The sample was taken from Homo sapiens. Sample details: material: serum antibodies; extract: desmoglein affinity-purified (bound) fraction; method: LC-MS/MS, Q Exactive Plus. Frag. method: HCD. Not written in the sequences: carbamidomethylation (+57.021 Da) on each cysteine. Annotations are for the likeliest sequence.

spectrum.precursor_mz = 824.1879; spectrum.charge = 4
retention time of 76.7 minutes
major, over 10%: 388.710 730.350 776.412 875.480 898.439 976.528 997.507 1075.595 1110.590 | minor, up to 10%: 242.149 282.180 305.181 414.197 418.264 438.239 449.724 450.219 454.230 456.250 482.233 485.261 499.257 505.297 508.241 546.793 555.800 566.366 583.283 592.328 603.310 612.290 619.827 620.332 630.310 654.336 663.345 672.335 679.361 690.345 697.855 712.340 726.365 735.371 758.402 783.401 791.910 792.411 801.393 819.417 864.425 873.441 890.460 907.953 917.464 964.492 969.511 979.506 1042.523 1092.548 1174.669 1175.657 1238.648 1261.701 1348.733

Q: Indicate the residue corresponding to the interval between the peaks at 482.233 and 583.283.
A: The match is threonine (T): gap 101.050, residue mass 101.048.

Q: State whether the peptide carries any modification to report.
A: No, none to report.

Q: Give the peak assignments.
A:
305.18: y3 +GTK
418.26: y4 +L
505.30: y5 +S
592.33: y6 +S
679.36: y7 +S
776.41: y8 +P
388.71: y8(2+)
875.48: y9 +V
438.24: y9(2+)
976.53: y10 +T
1075.60: y11 +V
1174.67: y12 +V
1261.70: y13 +S
1348.73: y14 +S
482.23: b5
583.28: b6 +T
730.35: b7 +F
898.44: b9 +PA
449.72: b9(2+)
997.51: b10 +V
499.26: b10(2+)
1110.59: b11 +L
555.80: b11(2+)
1238.65: b12 +Q
619.83: b12(2+)
663.35: b13(2+) +S
735.37: b15(2+) +SG
791.91: b16(2+) +L
873.44: b17(2+) +Y
758.40: y8-H2O
712.34: b7-H2O
979.51: b10-H2O
546.79: b11-H2O(2+)
654.34: b13-H2O(2+)
697.86: b14-H2O(2+)
726.37: b15-H2O(2+)
783.40: b16-NH3(2+)
907.95: b18-H2O(2+)
964.49: b19-H2O(2+)
969.51: a10
242.15: int LQ
620.33: b12(2+) M+1
792.41: b16(2+) M+1

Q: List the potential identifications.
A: TSGVHTFPAVLQSSGLYSLSSVVTVPSSSLGTK
Confidence in the match: secure

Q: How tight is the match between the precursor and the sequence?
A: +1.0 ppm, based on a calculated m/z of 824.1870.

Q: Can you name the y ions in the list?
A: y3, y4, y5, y6, y7, y8, y9, y10, y11, y12, y13 and y14.